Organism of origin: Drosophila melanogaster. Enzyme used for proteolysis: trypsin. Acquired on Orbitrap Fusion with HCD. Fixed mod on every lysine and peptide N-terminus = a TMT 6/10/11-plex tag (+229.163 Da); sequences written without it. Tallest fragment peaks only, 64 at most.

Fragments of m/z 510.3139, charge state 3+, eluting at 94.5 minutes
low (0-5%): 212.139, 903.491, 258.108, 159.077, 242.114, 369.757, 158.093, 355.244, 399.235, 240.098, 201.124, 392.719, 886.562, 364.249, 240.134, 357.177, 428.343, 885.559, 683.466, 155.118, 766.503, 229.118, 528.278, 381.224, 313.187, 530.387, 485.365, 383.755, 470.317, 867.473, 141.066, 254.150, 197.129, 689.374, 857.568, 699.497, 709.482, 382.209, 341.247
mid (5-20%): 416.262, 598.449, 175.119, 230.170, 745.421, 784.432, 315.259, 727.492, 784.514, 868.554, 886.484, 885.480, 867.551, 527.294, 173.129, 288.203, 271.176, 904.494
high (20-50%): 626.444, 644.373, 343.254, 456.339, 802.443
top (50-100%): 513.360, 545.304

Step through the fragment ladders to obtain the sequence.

A neutral mass of 1527.920 Da follows from the precursor at m/z 510.3139 with charge 3+.

The y series is read from the C-terminus and starts from water plus a proton (19.018):
y1 175.119: +156.101 = R
y2 288.203: +113.084 = L/I
y3 416.262: +128.059 = Q
y4 545.304: +129.042 = E
y5 644.373: +99.069 = V
y6 745.421: +101.048 = T
y7 802.443: +57.022 = G
y8 903.491: +101.048 = T
From the final y ion to the whole peptide (MH+): 625.44 = residues not identified by this step

b series from the N-terminal end, starting value H+ (1.007):
b1 343.254: +342.247 = L/I with the terminal +229.16
b2 456.339: +113.085 = L/I
b3 513.360: +57.021 = G
b4 626.444: +113.084 = L/I
b5 727.492: +101.048 = T
b6 784.514: +57.022 = G
b7 885.559: +101.045 = T

With a calculated mass of 1527.919 Da, LLGLTGTVEQIR is the matched peptide. Telling L from I takes more than these masses.

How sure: firm, 99%
Annotation: {"141.07": "TG-H2O internal", "158.09": "y1-NH3", "159.08": "TG internal", "173.13": "TV-CO internal", "175.12": "y1", "201.12": "TV internal", "229.12": "VE internal", "230.17": "whole tag", "240.10": "EQ-H2O internal", "258.11": "EQ internal", "271.18": "y2-NH3", "288.20": "y2", "315.26": "a1", "343.25": "b1", "357.18": "VEQ internal", "392.72": "y7-H2O^2", "399.24": "y3-NH3", "416.26": "y3", "428.34": "a2", "456.34": "b2", "485.37": "a3", "513.36": "b3", "527.29": "y4-H2O", "528.28": "y4-NH3", "545.30": "y4", "598.45": "a4", "626.44": "b4", "644.37": "y5", "699.50": "a5", "709.48": "b5-H2O", "727.49": "b5", "745.42": "y6", "766.50": "b6-H2O", "784.43": "y7-H2O", "784.51": "b6", "802.44": "y7", "857.57": "a7", "867.55": "b7-H2O", "868.55": "b7-H2O iso1", "885.48": "y8-H2O", "885.56": "b7", "886.48": "y8-H2O iso1", "886.56": "b7 iso1", "903.49": "y8", "904.49": "y8 iso1"}